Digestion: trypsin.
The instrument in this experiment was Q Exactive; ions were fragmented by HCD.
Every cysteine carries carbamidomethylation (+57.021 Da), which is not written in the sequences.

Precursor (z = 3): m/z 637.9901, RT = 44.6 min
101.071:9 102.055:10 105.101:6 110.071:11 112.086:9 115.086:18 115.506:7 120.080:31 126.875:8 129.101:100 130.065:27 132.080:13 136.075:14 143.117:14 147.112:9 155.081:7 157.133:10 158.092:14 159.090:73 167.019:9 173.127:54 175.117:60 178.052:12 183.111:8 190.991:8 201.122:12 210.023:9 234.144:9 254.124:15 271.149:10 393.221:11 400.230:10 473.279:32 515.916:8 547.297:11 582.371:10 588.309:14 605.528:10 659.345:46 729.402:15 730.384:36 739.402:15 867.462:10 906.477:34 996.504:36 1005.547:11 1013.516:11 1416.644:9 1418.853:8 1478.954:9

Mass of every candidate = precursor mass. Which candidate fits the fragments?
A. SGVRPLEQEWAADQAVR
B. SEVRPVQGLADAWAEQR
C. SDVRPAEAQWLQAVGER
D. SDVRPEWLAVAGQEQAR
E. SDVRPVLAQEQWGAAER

Chosen: A (SGVRPLEQEWAADQAVR). In terms of matched b and y ions, the counts are 9 for A, 1 for B, 2 for C, 1 for D and 1 for E.

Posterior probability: 0.99
Matched peaks:
159.090: imm W
175.117: y1
659.345: y6
730.384: y7
996.504: b9
473.279: y4
739.402: b7
588.309: y5
158.092: y1-NH3
400.230: b4
102.055: imm E
867.462: b8
101.071: imm Q
112.086: imm R-NH3